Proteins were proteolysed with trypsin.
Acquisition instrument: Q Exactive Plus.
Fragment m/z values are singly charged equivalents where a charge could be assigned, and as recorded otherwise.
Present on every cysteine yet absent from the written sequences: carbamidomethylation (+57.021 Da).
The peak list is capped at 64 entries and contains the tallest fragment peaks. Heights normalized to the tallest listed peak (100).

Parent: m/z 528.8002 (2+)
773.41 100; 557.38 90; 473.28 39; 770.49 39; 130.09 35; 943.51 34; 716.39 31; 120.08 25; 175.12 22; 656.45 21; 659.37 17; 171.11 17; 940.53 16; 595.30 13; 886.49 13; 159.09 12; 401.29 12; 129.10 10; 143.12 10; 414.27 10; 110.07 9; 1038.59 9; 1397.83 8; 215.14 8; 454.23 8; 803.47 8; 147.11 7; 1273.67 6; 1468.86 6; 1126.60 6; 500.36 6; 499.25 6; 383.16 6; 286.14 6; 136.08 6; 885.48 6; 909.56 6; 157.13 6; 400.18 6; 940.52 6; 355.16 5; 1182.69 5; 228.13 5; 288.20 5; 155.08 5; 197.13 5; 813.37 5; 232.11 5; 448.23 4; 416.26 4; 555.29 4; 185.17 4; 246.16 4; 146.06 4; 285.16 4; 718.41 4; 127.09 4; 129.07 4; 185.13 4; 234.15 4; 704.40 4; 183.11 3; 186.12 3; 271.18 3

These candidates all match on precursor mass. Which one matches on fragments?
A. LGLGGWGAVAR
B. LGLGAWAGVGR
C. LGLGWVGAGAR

A, namely LGLGGWGAVAR. Compare the matched b and y ions: 10 for A, 6 for B and 7 for C.

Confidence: 0.99
Explained peaks: 143.12 is a2; 159.09 is W immonium; 171.11 is b2; 175.12 is y1; 228.13 is int(GLG); 246.16 is y2; 285.16 is int(GLGG); 416.26 is y4; 473.28 is y5; 659.37 is y6; 716.39 is y7; 773.41 is y8; 886.49 is y9; 943.51 is y10